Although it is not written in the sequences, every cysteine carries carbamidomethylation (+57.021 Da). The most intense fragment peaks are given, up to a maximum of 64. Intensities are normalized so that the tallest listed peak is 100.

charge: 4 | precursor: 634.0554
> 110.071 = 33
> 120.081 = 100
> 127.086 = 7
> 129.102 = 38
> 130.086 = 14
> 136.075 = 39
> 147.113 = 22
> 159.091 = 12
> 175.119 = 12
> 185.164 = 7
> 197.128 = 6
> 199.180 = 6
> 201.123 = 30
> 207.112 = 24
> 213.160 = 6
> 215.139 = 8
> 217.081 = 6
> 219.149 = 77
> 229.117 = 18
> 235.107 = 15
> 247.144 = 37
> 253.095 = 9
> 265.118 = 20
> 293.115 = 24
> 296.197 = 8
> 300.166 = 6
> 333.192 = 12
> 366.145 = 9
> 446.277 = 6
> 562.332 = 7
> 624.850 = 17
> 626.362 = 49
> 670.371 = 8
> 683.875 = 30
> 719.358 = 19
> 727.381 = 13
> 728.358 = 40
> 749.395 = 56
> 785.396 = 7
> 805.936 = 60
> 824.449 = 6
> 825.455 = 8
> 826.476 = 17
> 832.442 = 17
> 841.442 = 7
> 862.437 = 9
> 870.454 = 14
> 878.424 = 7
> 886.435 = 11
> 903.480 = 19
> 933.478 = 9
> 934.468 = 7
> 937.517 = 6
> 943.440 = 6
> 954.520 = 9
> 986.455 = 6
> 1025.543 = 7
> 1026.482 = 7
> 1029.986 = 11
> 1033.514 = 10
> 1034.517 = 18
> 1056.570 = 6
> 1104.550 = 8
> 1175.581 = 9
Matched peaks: 147.113 -> y1 +K; 333.192 -> y2 +W; 446.277 -> y3 +L; 670.371 -> y5 +SH; 785.396 -> y6 +D; 886.435 -> y7 +T; 1033.514 -> y8 +F; 1104.550 -> y9 +A; 1175.581 -> y10 +A; 878.424 -> y15++; 986.455 -> y17++ +SE; 1029.986 -> y18++ +S; 247.144 -> b2 +VF; 129.102 -> y1-H2O; 130.086 -> y1-NH3; 219.149 -> a2; 110.071 -> immonium H; 120.081 -> immonium F; 159.091 -> immonium W
Top hit: VFVESSETVDHQAAFTDSHLWK - 99%
Modifications: none
Formula: C114H165N29O37
Theoretical neutral mass: 2532.1921 Da
Matched intensity: 37%
Backbone bonds with an ion: 13 of 21
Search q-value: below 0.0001
Precursor neutral mass: 2532.192 Da
Order taken from the database: V1-F2, V3-E4, S6-E7, T8-Q12, S18-H19

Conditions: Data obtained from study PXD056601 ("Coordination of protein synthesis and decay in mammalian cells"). The sample comes from Mus musculus. The peptides result from digestion with trypsin. For these measurements the instrument was Orbitrap Exploris 480 and fragmentation was done by HCD.